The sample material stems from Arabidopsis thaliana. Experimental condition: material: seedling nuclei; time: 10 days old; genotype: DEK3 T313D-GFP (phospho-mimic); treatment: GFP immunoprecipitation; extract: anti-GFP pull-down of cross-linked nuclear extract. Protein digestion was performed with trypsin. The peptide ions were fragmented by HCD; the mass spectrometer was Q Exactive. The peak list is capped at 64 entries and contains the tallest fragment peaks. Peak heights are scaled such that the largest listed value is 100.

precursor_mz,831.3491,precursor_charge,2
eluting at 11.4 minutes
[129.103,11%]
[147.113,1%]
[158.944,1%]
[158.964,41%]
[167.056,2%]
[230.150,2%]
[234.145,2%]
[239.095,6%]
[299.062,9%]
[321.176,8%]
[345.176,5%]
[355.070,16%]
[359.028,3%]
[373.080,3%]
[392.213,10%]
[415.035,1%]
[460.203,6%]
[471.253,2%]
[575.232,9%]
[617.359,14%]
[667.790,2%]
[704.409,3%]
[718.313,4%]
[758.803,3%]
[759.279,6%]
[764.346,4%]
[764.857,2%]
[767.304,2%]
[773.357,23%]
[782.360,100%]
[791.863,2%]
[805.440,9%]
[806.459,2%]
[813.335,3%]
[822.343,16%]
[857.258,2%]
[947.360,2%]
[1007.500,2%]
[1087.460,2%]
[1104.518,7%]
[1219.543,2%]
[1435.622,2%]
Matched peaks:
147.113 y1 +K
234.145 y2 +S
321.176 y3 +S
392.213 y4 +A
617.359 y6 +PK
805.440 y8 +TS
1087.460 y10 +S[Phospho]D
767.304 y14++
230.150 b2 +KT
345.176 b3 +D
460.203 b4 +D
575.232 b5 +D
857.258 b7 +S[Phospho]D
129.103 y1-H2O
1104.518 y11-H3PO4
1219.543 y12-H3PO4
667.790 y13-H3PO4++
1435.622 y14-H3PO4
718.313 y14-H3PO4++
759.279 b7-H3PO4
947.360 b9-H3PO4
782.360 prec-H3PO4++
822.343 prec-H2O++
471.253 int PKASS
Ranked matches: {"KTDDDS[Phospho]DTSPKASSK": "98%"}
Chemical formula: C62H105N18O33P | Calculated monoisotopic mass: 1660.6829 Da | Precursor error: +0.4 ppm | Explained intensity: 64% | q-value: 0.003 | Order not fixed by the main ion series: S6-D7, T8-S9, P10-K11